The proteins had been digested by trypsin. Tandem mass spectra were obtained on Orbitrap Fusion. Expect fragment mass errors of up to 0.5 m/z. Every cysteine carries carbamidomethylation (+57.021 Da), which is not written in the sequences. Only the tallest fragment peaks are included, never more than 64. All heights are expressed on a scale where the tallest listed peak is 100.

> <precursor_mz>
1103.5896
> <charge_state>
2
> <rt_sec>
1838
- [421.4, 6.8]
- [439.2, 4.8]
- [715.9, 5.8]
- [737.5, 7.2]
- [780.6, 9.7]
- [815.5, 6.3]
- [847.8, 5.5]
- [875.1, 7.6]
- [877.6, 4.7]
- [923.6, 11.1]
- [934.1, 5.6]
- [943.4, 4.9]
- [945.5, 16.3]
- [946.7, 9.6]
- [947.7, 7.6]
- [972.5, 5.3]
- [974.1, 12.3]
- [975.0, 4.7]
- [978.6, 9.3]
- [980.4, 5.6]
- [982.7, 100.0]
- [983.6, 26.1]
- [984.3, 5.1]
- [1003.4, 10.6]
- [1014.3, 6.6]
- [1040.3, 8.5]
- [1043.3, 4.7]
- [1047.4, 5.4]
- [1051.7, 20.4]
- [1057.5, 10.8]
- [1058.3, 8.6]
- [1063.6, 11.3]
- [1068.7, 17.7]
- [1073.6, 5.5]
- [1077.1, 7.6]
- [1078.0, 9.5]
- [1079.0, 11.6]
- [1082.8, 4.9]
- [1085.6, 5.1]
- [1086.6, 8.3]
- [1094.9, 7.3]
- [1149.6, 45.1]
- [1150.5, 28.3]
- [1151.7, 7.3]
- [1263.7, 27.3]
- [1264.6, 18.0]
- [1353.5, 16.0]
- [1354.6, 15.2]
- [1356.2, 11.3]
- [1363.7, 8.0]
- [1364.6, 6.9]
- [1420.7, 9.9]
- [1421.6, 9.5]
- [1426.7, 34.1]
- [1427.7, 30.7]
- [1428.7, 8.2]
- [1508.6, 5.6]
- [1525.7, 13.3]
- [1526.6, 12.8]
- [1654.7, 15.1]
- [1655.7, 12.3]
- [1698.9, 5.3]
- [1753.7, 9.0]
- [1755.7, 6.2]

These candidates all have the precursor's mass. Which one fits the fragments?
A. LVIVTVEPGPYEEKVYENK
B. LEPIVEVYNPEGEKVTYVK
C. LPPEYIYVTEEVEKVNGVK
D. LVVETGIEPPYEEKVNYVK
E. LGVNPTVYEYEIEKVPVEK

Candidate B. How many b and y ions match? 3 for A, 15 for B, 2 for C, 2 for D and 2 for E.

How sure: secure, 99%
Peak assignments:
737.5: y(6)
780.6: b(7)
877.6: y(15) 2+
923.6: y(8)
934.1: y(16) 2+
943.4: b(8)
982.7: y(17) 2+
1057.5: b(9)
1058.3: b(9) 13C
1149.6: y(10)
1150.5: y(10) 13C
1263.7: y(11)
1264.6: y(11) 13C
1426.7: y(12)
1427.7: y(12) 13C
1525.7: y(13)
1526.6: y(13) 13C
1654.7: y(14)
1655.7: y(14) 13C